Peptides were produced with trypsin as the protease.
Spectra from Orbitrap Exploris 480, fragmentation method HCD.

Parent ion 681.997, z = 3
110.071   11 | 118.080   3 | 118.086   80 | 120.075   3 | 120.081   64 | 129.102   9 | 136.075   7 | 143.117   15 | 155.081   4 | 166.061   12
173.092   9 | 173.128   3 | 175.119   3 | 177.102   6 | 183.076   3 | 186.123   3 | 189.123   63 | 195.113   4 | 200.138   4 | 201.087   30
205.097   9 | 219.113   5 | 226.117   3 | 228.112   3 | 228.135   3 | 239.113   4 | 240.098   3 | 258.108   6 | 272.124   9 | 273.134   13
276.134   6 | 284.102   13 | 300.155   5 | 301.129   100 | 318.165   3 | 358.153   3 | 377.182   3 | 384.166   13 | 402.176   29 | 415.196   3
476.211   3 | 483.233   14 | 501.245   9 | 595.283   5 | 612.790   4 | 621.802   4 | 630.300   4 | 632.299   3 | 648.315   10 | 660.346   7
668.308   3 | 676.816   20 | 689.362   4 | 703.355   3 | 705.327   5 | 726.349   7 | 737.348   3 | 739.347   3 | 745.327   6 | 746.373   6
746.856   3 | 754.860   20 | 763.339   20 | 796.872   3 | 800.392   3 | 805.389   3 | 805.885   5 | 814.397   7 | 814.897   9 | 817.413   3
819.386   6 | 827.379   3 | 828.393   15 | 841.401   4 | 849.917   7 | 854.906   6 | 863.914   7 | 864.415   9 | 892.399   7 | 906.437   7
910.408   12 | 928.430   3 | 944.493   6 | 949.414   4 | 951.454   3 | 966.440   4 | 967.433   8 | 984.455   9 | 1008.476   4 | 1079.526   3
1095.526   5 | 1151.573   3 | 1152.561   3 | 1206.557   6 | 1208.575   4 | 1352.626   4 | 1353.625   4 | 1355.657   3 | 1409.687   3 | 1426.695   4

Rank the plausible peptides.
YHTVFDFGKEQVGFAEAV
How sure: near certain, 99%
Other contenders: -

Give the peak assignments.
301.129: b(2); 118.086: y(1); 120.081: Imm-F; 189.123: y(2); 201.087: int. AE; 402.176: b(3); 754.860: b(13)++; 763.339: b(6); 676.816: b(11)++; 828.393: b(14)++; 483.233: b(4)-H2O; 384.166: b(3)-H2O; 273.134: a(2); 910.408: b(7); 110.071: Imm-H; 648.315: b(5); 173.092: int. AE-CO; 501.245: b(4); 272.124: int. AEA; 864.415: b(15)++ isotope; 205.097: int. FG; 967.433: b(8); 892.399: b(7)-H2O; 726.349: b(12)++; 863.914: b(15)++; 136.075: Imm-Y; 854.906: b(15)-H2O++; 745.327: b(6)-H2O; 177.102: int. FG-CO; 276.134: int. GFA; 258.108: int. EQ; 1206.557: b(10)-H2O; 819.386: b(14)-H2O++; 1095.526: b(9); 219.113: int. FA; 300.155: y(3)-H2O; 630.300: b(5)-H2O; 1353.625: b(11) isotope; 200.138: int. QV-CO; 1352.626: b(11); 949.414: b(8)-H2O; 612.790: b(10)++; 239.113: int. HT; 928.430: b(16)++; 186.123: int. GK; 318.165: y(3); 183.076: int. AE-H2O; 228.135: int. QV; 240.098: int. EQ-H2O; 668.308: b(11)-NH3++

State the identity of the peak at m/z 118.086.
The peak at m/z 118.086 is the ion y(1), which here means the last residue (V), charge 1+.